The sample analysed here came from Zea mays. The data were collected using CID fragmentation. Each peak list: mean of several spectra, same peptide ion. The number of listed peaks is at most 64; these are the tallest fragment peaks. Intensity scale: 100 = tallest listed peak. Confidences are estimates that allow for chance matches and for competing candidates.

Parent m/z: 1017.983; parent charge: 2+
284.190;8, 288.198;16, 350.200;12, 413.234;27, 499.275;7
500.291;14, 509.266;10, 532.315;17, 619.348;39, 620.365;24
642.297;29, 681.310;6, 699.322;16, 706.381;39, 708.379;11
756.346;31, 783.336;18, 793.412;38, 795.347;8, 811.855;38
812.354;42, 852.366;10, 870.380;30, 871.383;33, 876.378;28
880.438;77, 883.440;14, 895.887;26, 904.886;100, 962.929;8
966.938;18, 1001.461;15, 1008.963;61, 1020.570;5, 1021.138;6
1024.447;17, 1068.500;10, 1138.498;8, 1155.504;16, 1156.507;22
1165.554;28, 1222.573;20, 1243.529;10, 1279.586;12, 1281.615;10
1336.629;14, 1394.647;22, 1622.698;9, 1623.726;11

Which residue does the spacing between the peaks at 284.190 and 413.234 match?
Observed difference: 129.044. Matching residue: glutamate (E). Residue mass: 129.043.

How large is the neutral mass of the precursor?
With 1.00728 as the proton mass, (m/z − 1.00728) × 2 = 2033.951 Da.

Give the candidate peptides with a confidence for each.
LLGEGGDGGGGPGMSSSSMLIR
How sure: very strong
Alternatives: none found

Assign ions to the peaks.
b3 at 284.190, y2 at 288.198, b4 at 413.234, b6-18 at 509.266, y4 at 532.315, y5 at 619.348, b7 at 642.297, b8-18 at 681.310, b8 at 699.322, y6 at 706.381, b9 at 756.346, y17(2+) at 783.336, y7 at 793.412, b10-18 at 795.347, y18(2+) at 811.855, y18(2+) isotope at 812.354, b11-18 at 852.366, b11 at 870.380, b11 isotope at 871.383, y19(2+) at 876.378, y8 at 880.438, y20-18(2+) at 895.887, y20(2+) at 904.886, p-18(2+) at 1008.963, b13 at 1024.447, y10 at 1068.500, b14 at 1155.504, b14 isotope at 1156.507, y11 at 1165.554, y12 at 1222.573, y13 at 1279.586, y14 at 1336.629, y18 at 1622.698, y18 isotope at 1623.726

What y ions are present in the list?
y2, y4, y5, y6, y7, y8, y10, y11, y12, y13, y14, y17, y18, y19 and y20.

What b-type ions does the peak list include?
b3, b4, b7, b8, b9, b11, b13 and b14.